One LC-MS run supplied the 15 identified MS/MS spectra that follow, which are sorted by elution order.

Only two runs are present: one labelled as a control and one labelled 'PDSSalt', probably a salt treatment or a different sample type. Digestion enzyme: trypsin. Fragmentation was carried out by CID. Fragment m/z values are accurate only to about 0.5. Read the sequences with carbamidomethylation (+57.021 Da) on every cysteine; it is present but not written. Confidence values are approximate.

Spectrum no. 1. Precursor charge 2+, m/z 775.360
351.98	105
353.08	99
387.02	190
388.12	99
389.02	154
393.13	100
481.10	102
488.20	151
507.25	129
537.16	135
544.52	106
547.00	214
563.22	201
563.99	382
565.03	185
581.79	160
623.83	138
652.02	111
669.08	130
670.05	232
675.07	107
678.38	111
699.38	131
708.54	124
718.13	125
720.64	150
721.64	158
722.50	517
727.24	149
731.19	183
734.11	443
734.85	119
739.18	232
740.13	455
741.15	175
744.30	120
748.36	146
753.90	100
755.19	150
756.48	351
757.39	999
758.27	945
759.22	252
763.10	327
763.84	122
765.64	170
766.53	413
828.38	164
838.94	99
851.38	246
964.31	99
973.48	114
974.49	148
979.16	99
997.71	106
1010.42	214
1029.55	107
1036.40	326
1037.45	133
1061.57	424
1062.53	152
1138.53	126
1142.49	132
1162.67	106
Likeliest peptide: VLDWGQEGQESSSK
Confidence: good, 90%
Precursor neutral mass: 1548.705 Da
Annotation:
* 722.50 = y7
* 766.53 = prec-H2O^2+
* 1036.40 = y10
* 851.38 = y8
* 828.38 = b7
* 537.16 = y5
* 1037.45 = y10 isotope
* 1142.49 = b10
* 699.38 = b6

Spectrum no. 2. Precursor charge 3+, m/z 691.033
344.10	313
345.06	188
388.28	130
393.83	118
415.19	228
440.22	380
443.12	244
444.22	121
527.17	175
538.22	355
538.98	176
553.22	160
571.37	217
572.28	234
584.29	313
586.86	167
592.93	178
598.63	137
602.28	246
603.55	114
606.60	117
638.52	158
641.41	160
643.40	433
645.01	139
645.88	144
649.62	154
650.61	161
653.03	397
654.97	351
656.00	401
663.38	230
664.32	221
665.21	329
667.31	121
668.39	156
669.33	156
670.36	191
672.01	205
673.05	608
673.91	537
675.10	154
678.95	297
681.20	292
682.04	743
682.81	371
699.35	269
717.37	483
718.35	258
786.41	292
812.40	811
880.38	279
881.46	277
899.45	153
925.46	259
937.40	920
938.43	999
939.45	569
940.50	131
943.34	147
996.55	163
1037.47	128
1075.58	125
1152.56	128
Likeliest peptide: AAALNHHAAAFPLPAGADLSR
Confidence: good, 90%
Precursor neutral mass: 2070.077 Da
Annotation:
* 643.40 = y13^2+ or b13^2+
* 538.22 = b11^2+
* 678.95 = y14^2+
* 786.41 = y8 or b8
* 572.28 = y11^2+
* 586.86 = b12^2+
* 996.55 = y10
* 899.45 = y9
* 1075.58 = b11
* 393.83 = b8^2+ or y8^2+

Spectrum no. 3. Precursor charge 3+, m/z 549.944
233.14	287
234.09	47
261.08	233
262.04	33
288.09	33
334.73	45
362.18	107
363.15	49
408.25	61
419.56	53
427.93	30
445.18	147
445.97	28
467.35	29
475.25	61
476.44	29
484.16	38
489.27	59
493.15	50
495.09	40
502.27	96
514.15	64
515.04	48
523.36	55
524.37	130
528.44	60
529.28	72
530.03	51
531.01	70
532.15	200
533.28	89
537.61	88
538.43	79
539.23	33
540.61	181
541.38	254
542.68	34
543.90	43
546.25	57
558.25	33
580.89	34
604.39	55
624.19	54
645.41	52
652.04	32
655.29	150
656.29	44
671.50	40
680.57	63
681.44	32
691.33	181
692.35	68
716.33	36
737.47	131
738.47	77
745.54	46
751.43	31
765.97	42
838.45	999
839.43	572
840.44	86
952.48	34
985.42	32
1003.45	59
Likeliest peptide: GTETIDVTDAVGSNIR
Confidence: good, 90%
Precursor neutral mass: 1646.810 Da
Annotation:
* 737.47 = b15^2+
* 502.27 = b5 or b10^2+
* 489.27 = y4
* 1003.45 = b10
* 546.25 = y5
* 645.41 = y6
* 745.54 = y14^2+

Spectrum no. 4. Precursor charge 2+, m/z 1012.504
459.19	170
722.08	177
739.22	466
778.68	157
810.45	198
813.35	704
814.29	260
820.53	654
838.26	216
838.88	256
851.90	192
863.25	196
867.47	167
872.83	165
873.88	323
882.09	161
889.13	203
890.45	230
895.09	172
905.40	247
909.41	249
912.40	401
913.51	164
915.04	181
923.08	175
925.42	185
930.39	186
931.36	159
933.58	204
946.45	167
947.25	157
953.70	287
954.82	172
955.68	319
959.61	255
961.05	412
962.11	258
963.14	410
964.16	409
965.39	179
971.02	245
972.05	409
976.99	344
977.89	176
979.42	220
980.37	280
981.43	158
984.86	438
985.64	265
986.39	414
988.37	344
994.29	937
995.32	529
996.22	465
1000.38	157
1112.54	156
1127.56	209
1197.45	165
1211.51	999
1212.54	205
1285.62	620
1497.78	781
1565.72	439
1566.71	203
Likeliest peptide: NFQHPDPYIVPWAPGGTK
Confidence: good, 90%
Precursor neutral mass: 2022.993 Da
Annotation:
* 1211.51 = b10
* 1497.78 = y14
* 813.35 = y8
* 1285.62 = y12
* 739.22 = b6
* 1565.72 = b13
* 912.40 = y9
* 955.68 = y17^2+
* 814.29 = y8 isotope
* 1212.54 = b10 isotope
* 1566.71 = b13 isotope
* 459.19 = y5
* 913.51 = y9 isotope
* 882.09 = y16^2+
* 1112.54 = b9

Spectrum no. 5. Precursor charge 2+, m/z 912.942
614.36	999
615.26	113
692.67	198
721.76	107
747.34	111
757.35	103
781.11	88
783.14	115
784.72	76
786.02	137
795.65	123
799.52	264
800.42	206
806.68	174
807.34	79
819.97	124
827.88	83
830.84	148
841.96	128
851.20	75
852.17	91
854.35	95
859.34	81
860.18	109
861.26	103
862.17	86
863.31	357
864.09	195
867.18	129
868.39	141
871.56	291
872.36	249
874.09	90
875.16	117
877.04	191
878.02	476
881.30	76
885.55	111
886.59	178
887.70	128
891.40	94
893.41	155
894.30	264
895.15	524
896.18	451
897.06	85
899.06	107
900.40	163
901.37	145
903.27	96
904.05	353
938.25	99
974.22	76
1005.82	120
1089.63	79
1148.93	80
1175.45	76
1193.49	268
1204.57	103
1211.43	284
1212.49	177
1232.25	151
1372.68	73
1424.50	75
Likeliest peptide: VLTSGYDDSSWPLQTR
Confidence: firm, 99%
Precursor neutral mass: 1823.869 Da
Annotation:
* 614.36 = y5
* 863.31 = y15^2+
* 904.05 = prec-H2O^2+
* 1211.43 = b11
* 1193.49 = b11-H2O
* 1212.49 = b11 isotope
* 615.26 = y5 isotope
* 1204.57 = y10
* 938.25 = b9
* 1089.63 = y9
* 807.34 = y14^2+
* 851.20 = b8
* 1424.50 = y12

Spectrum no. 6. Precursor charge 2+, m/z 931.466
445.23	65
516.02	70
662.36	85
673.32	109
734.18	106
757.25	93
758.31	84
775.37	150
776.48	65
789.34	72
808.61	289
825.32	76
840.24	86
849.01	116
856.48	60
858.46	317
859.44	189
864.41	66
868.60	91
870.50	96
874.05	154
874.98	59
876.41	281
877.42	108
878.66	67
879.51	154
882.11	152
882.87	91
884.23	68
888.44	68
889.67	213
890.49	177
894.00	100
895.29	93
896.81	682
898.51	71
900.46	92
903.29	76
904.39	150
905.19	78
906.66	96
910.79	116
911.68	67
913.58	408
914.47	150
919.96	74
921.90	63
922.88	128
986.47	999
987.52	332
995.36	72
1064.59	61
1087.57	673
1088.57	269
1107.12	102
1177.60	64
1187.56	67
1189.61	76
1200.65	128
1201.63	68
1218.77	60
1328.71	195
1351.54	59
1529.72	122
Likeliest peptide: EGEFAQLTPTDQVLASR
Confidence: good, 90%
Precursor neutral mass: 1860.917 Da
Annotation:
* 986.47 = y9
* 1087.57 = y10
* 987.52 = y9 isotope
* 876.41 = b8
* 1088.57 = y10 isotope
* 1328.71 = y12
* 775.37 = b7
* 1200.65 = y11
* 1529.72 = b14
* 673.32 = y6
* 877.42 = b8 isotope
* 757.25 = b7-H2O
* 662.36 = b6
* 1189.61 = b11
* 1201.63 = y11 isotope
* 776.48 = b7 isotope

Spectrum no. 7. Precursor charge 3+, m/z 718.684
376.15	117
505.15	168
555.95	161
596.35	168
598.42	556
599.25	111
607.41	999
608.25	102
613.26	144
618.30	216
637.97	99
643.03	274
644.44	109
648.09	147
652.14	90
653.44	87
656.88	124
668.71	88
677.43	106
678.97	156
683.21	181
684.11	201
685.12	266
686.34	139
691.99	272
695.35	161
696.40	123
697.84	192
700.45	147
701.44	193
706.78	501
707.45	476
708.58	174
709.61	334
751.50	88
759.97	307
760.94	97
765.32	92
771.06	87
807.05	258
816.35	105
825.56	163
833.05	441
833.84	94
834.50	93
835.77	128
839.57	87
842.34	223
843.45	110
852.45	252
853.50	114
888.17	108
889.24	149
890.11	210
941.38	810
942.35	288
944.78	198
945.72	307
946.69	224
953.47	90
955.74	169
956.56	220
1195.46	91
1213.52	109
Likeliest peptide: GPAPYNLEVPTYSFLEDNK
Confidence: good, 90%
Precursor neutral mass: 2153.030 Da
Annotation:
* 607.41 = y10^2+
* 941.38 = b9
* 598.42 = y10-H2O^2+
* 759.97 = b14-H2O^2+
* 942.35 = b9 isotope
* 852.45 = y7
* 842.34 = b8
* 618.30 = y5
* 890.11 = b16^2+
* 505.15 = y4
* 825.56 = b15^2+
* 695.35 = b13^2+ or b7-H2O
* 656.88 = y11^2+
* 376.15 = y3
* 853.50 = y7 isotope
* 843.45 = b8 isotope
* 1213.52 = y10
* 765.32 = y6
* 652.14 = b12^2+

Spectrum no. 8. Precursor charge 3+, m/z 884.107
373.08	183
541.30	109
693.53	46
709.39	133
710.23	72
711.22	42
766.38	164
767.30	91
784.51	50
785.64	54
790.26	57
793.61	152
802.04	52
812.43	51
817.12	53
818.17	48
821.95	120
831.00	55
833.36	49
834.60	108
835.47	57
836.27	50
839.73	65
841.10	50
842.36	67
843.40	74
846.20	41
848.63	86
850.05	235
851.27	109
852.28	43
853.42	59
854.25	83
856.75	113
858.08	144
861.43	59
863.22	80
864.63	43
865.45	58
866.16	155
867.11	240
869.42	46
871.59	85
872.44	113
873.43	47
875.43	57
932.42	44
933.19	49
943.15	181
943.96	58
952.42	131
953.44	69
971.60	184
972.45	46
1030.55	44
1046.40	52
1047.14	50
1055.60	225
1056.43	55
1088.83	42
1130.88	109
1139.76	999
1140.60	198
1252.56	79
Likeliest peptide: TAQEEEDLDKLLAELGEGPAPAPEK
Confidence: good, 90%
Precursor neutral mass: 2649.299 Da
Annotation:
* 1139.76 = b22^2+
* 850.05 = b15^2+
* 1055.60 = b20^2+
* 971.60 = b18^2+
* 373.08 = y3
* 943.15 = b17^2+
* 766.38 = y8
* 793.61 = b14^2+
* 709.39 = y7
* 952.42 = y10
* 541.30 = y5
* 767.30 = y8 isotope
* 1252.56 = b24^2+
* 710.23 = y7 isotope
* 953.44 = y10 isotope
* 693.53 = b12^2+

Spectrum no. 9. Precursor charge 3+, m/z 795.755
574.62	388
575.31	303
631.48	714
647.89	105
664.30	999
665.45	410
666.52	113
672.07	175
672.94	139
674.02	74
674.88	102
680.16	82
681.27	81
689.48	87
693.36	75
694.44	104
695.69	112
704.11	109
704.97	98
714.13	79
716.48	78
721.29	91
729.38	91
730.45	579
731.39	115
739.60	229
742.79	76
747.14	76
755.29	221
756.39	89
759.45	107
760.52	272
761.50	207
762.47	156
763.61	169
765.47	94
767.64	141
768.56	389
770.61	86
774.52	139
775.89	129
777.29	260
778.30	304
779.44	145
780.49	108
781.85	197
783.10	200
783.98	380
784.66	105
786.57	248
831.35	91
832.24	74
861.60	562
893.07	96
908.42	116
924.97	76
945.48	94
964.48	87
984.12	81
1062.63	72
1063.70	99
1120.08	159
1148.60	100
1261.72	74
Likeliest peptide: LPAQAAGAVGGALAISELMPEQYK
Confidence: good, 90%
Precursor neutral mass: 2384.243 Da
Annotation:
* 664.30 = y5
* 631.48 = b15^2+
* 730.45 = b17-H2O^2+
* 861.60 = b19^2+
* 665.45 = y5 isotope
* 574.62 = b14^2+
* 739.60 = b17^2+
* 1120.08 = b23^2+
* 908.42 = y7
* 674.88 = b16^2+
* 1148.60 = b14
* 964.48 = b12
* 747.14 = y13^2+
* 1261.72 = b15

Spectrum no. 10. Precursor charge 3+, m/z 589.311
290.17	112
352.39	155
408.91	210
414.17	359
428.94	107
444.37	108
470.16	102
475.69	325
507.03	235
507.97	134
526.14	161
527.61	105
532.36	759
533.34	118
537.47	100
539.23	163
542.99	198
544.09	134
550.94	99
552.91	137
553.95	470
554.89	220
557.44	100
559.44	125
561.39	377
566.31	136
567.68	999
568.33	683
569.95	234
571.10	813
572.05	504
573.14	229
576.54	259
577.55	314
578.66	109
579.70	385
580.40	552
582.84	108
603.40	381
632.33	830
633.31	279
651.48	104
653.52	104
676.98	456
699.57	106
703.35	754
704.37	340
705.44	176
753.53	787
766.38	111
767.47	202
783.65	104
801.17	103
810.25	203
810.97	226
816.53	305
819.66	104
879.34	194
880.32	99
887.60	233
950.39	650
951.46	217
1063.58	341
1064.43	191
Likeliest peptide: FIFDQDIAIAAM(+15.99)GPIK
Confidence: firm, 99%
Precursor neutral mass: 1764.911 Da
Annotation:
* 567.68 = b10^2+
* 632.33 = y6
* 753.53 = y14^2+
* 532.36 = b9^2+
* 703.35 = y7
* 950.39 = b8
* 676.98 = b12^2+
* 603.40 = b11^2+
* 561.39 = y5
* 414.17 = y4
* 1063.58 = b9
* 704.37 = y7 isotope
* 475.69 = b8^2+
* 816.53 = y8
* 887.60 = y9
* 951.46 = b8 isotope
* 408.91 = y8^2+
* 810.25 = y15^2+ or b15^2+
* 879.34 = b7
* 1064.43 = b9 isotope
* 352.39 = y7^2+
* 766.38 = b6
* 444.37 = y9^2+
* 651.48 = b5
* 880.32 = b7 isotope

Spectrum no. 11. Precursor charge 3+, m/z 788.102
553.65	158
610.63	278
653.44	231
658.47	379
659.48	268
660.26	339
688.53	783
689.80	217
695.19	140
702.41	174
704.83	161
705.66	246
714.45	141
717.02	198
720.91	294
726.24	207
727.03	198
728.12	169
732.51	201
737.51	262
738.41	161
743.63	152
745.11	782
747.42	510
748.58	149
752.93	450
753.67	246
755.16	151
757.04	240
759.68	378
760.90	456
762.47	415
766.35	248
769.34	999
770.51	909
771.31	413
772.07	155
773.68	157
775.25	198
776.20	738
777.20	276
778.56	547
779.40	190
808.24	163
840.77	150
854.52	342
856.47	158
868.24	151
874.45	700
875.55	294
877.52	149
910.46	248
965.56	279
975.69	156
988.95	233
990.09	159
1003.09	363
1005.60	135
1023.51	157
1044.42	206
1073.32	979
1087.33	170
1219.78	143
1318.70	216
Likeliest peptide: LAPELDEAAPVLVGLSEPIMVAK
Confidence: good, 90%
Precursor neutral mass: 2361.284 Da
Annotation:
* 1073.32 = b21^2+
* 688.53 = b14^2+
* 745.11 = b15^2+
* 874.45 = y8
* 762.47 = y15^2+
* 658.47 = y6
* 660.26 = b13^2+
* 875.55 = y8 isotope
* 610.63 = b12^2+
* 910.46 = b9
* 1318.70 = b13
* 1044.42 = y10
* 856.47 = y8-H2O
* 1023.51 = b20^2+
* 1219.78 = b12

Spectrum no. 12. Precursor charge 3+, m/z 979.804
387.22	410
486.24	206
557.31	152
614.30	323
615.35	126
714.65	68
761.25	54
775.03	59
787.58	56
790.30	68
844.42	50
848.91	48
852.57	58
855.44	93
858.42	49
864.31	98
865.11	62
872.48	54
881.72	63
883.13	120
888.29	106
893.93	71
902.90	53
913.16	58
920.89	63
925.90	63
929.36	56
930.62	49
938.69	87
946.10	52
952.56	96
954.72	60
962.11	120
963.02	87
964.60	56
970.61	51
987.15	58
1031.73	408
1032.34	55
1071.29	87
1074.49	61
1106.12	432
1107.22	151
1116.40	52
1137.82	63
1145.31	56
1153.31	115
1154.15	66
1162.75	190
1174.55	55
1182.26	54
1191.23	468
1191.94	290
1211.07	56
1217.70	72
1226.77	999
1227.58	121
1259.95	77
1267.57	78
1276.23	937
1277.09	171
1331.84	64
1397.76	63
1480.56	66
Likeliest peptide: YIPSNTFSYYDQVLDTTAMLGAVPDR
Confidence: good, 90%
Precursor neutral mass: 2936.390 Da
Annotation:
* 1226.77 = b22^2+
* 1276.23 = b23^2+
* 1191.23 = b21^2+
* 1106.12 = b19^2+
* 387.22 = y3
* 1031.73 = b18-H2O^2+
* 614.30 = y6
* 486.24 = y4
* 1162.75 = b20^2+
* 557.31 = y5
* 615.35 = y6 isotope
* 1217.70 = b22-H2O^2+
* 954.72 = b16^2+
* 929.36 = y9
* 858.42 = y8

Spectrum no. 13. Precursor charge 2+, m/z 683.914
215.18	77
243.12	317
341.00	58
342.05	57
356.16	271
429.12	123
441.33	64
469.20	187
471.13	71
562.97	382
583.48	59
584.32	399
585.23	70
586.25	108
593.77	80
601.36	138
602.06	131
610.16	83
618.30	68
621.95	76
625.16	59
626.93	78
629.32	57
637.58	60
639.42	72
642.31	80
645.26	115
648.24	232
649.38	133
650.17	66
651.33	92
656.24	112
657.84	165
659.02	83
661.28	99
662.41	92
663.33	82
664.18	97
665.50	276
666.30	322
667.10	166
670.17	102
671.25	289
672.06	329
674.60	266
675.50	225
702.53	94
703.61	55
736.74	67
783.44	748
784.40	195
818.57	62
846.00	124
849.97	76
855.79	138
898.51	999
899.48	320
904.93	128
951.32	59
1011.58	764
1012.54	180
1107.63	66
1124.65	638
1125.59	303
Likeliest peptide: LEILDPLEAILK
Confidence: firm, 99%
Precursor neutral mass: 1365.813 Da
Annotation:
* 898.51 = y8
* 1011.58 = y9
* 783.44 = y7
* 1124.65 = y10
* 584.32 = b5
* 562.97 = y10^2+
* 899.48 = y8 isotope
* 243.12 = b2
* 1125.59 = y10 isotope
* 356.16 = b3
* 784.40 = y7 isotope
* 469.20 = b4
* 1012.54 = y9 isotope
* 215.18 = a2
* 585.23 = b5 isotope
* 618.30 = y11-H2O^2+
* 441.33 = a4

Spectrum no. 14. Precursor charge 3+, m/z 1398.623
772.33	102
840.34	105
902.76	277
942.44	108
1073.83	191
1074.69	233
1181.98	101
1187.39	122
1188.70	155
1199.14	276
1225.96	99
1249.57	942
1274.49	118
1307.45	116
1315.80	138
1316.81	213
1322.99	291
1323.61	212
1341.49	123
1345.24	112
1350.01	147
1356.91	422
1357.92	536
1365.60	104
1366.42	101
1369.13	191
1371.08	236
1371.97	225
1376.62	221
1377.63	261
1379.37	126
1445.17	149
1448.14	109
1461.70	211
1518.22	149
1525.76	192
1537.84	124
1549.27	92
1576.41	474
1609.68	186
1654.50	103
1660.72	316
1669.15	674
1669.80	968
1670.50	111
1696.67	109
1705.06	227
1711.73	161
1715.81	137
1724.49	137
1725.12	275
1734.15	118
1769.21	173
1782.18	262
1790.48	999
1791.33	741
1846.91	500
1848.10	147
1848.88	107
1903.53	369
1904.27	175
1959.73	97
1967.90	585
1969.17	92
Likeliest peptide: MQELLNQGETEEFFTSYDEVHESFDDMGLQENLLR
Confidence: good, 90%
Precursor neutral mass: 4192.847 Da
Annotation:
* 1790.48 = y30^2+
* 1249.57 = y21^2+
* 1669.15 = y28^2+
* 1967.90 = y33^2+
* 1846.91 = y31^2+
* 1576.41 = y26^2+
* 1903.53 = y32^2+
* 1322.99 = y22^2+
* 1199.14 = y20^2+
* 1525.76 = y25^2+
* 1073.83 = y9 or y18^2+
* 1711.73 = b29^2+
* 1188.70 = y10
* 1537.84 = y13
* 1696.67 = b14
* 942.44 = y8
* 840.34 = b7-NH3
* 772.33 = y6

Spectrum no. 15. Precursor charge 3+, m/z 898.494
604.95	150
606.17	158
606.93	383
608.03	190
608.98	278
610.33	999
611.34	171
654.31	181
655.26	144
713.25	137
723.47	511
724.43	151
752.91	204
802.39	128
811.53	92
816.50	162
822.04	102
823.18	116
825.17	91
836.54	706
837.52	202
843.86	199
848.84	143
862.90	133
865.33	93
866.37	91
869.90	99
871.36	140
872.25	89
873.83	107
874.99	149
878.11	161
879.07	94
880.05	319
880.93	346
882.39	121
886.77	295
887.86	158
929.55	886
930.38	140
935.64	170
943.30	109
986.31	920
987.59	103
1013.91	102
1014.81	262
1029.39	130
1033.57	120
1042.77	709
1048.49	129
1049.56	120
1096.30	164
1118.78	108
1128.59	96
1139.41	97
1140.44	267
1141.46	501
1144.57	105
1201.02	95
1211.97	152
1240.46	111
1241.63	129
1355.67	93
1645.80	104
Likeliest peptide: GFLGQPQLESALTGMDLVIIPAGIPR
Confidence: good, 90%
Precursor neutral mass: 2692.460 Da
Annotation:
* 610.33 = y6
* 986.31 = b19^2+
* 929.55 = b18^2+
* 1042.77 = b20^2+
* 836.54 = y8
* 723.47 = y7
* 880.05 = b17^2+
* 837.52 = y8 isotope
* 611.34 = y6 isotope
* 935.64 = y9
* 1096.30 = y21^2+
* 1211.97 = b24^2+
* 724.43 = y7 isotope
* 862.90 = y17^2+
* 1241.63 = b12
* 1033.57 = b20-H2O^2+
* 1645.80 = b16
* 1128.59 = b11